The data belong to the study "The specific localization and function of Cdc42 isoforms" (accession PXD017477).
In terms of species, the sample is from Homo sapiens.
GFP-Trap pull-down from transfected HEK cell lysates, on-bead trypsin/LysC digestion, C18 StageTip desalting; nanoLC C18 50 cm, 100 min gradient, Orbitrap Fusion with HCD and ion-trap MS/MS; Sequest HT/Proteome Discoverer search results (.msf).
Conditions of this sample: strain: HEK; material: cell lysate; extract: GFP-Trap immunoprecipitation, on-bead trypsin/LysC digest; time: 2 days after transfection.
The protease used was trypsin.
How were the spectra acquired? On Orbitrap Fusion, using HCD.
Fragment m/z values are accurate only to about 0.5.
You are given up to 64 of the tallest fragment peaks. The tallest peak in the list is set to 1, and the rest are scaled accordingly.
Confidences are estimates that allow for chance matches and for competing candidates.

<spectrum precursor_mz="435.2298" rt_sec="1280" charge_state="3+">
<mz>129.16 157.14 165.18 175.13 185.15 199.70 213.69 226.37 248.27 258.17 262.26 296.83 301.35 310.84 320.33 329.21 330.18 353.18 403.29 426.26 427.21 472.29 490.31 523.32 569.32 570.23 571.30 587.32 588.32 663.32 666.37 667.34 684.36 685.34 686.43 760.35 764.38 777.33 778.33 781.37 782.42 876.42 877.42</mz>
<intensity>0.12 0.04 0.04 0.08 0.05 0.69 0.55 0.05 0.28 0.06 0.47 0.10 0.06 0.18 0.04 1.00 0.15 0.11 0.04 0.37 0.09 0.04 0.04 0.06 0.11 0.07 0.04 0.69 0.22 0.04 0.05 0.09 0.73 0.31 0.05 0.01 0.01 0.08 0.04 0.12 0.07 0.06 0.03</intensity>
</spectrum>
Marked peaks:
157.14 → y1-H2O
165.18 → y3++
175.13 → y1
213.69 → y4++
262.26 → y5++
329.21 → y3
426.26 → y4
523.32 → y5
663.32 → b8-NH3
781.37 → b9
Putative peptide: QPAGPASATPPGPR (prob. 0.99)
Mods: none
Chemical formula: C56H90N18O18
Precursor error: -0.4 ppm
Matched intensity: 37%
From protein: Proline-rich protein 22 (PRR22, Q8IZ63)
Observed mass: 1302.668 Da